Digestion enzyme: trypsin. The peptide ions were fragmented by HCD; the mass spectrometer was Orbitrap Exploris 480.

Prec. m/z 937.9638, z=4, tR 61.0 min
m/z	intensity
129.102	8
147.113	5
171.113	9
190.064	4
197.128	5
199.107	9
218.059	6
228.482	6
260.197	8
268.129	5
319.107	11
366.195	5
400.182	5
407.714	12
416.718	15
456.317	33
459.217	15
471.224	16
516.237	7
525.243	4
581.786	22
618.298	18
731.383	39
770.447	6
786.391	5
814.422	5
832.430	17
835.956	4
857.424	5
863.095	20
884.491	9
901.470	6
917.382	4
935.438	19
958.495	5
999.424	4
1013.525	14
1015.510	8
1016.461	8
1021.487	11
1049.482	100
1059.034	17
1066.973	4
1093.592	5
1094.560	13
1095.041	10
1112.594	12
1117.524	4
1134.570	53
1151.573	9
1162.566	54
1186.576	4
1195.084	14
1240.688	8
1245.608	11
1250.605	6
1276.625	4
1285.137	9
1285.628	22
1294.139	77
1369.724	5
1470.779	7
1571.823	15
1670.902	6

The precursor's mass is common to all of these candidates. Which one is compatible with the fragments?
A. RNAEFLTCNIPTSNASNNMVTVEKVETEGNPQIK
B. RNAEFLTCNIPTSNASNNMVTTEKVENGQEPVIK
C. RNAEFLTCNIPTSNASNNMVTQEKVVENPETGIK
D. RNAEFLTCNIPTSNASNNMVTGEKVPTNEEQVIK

B; RNAEFLTCNIPTSNASNNMVTTEKVENGQEPVIK. Match counts for b and y ions: 27 for A, 31 for B, 27 for C and 27 for D.

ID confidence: almost certain
Peak labels: 129.102 y1-H2O; 147.113 y1; 171.113 internal PT-CO; 190.064 internal CN-CO; 197.128 internal PV; 199.107 internal PT; 218.059 internal CN; 260.197 y2; 319.107 internal TCN; 366.195 b6(2+); 400.182 internal PTSN; 407.714 b7-H2O(2+); 416.718 b7(2+); 456.317 y4; 459.217 b8-H2O(2+); 516.237 b9-H2O(2+); 525.243 b9(2+); 581.786 b10(2+); 618.298 b5; 731.383 b6; 770.447 y7; 814.422 b7-H2O; 832.430 b7; 835.956 y15(2+); 863.095 y24(3+); 901.470 y16(2+); 935.438 b8; 958.495 y17(2+); 1013.525 y9; 1015.510 y18(2+); 1021.487 a9; 1049.482 b9; 1059.034 y19(2+); 1112.594 y10; 1134.570 a10; 1151.573 y21(2+); 1162.566 b10; 1186.576 y22-NH3(2+); 1195.084 y22(2+); 1240.688 y11; 1245.608 y23(2+); 1285.137 y24-H2O(2+); 1285.628 y24-NH3(2+); 1294.139 y24(2+); 1369.724 y12; 1470.779 y13; 1571.823 y14; 1670.902 y15